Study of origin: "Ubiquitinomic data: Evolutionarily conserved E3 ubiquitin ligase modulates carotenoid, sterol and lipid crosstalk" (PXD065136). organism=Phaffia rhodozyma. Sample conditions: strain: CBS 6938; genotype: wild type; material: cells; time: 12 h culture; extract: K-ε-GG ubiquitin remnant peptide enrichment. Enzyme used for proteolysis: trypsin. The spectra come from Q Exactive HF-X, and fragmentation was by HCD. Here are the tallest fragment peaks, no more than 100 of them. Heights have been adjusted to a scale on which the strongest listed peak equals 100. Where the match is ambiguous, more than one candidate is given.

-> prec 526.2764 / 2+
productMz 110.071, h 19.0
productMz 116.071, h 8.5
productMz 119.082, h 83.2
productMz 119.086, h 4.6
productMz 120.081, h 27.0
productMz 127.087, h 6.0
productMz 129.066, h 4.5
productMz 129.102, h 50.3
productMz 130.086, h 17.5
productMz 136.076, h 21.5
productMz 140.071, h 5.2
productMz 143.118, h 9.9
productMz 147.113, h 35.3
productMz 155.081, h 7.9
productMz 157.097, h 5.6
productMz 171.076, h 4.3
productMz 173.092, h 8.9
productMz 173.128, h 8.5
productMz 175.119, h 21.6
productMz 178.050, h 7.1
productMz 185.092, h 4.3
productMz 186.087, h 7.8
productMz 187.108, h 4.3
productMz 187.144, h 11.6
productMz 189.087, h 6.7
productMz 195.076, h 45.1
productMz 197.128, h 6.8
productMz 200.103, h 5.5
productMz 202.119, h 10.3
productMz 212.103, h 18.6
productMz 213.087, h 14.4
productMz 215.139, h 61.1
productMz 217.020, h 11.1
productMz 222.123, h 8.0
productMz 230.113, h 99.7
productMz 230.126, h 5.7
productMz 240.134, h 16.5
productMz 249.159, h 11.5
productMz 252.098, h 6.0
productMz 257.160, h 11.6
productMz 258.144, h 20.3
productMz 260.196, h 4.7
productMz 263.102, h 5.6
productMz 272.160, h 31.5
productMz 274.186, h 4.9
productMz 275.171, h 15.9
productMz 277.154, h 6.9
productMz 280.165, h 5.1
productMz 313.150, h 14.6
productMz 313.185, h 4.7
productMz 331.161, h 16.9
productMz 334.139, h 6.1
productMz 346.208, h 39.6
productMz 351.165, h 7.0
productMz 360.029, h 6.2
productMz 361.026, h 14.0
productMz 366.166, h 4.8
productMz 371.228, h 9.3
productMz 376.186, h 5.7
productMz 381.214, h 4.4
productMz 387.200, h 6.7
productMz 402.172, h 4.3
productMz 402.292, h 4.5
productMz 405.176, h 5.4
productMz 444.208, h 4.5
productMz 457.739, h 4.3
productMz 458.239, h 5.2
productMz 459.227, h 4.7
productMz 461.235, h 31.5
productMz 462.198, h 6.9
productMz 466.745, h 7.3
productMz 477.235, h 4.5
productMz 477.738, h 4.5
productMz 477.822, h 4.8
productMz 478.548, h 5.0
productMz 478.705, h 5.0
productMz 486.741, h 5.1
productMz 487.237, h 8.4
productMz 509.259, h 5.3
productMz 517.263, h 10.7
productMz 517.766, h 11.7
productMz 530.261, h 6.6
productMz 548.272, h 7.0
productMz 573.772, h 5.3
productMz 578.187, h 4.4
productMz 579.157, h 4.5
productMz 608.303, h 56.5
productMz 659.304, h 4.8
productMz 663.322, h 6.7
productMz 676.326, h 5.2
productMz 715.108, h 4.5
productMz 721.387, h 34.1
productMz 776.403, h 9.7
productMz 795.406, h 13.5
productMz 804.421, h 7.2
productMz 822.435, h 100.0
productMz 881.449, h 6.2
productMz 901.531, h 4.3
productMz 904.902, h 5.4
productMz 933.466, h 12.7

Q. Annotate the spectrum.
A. 120.081 is immonium F, 129.102 is y1-H2O, 130.086 is y1-NH3, 147.113 is y1, 187.144 is internal TL-CO, 197.128 is internal TL-H2O, 200.103 is internal AQ, 202.119 is a2, 212.103 is b2-H2O, 213.087 is b2-NH3, 215.139 is internal TL, 230.113 is b2, 257.160 is y2-H2O, 258.144 is y2-NH3, 263.102 is internal FD, 275.171 is y2, 313.150 is b3-H2O, 331.161 is b3, 334.139 is internal FDA, 346.208 is y3, 376.186 is internal LFD, 444.208 is y4-NH3, 461.235 is y4, 462.198 is internal FDAQ, 466.745 is y8-H2O^2, 477.235 is internal TLFD, 517.263 is p-H2O^2, 517.766 is p-NH3^2, 608.303 is y5, 721.387 is y6, 804.421 is y7-H2O, 822.435 is y7, 933.466 is y8-NH3

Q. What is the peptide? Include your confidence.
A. TQTLFDAQK
Confidence: 99%

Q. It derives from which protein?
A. Oxysterol-binding protein (A0A0F7SHK6), residues 312 to 320.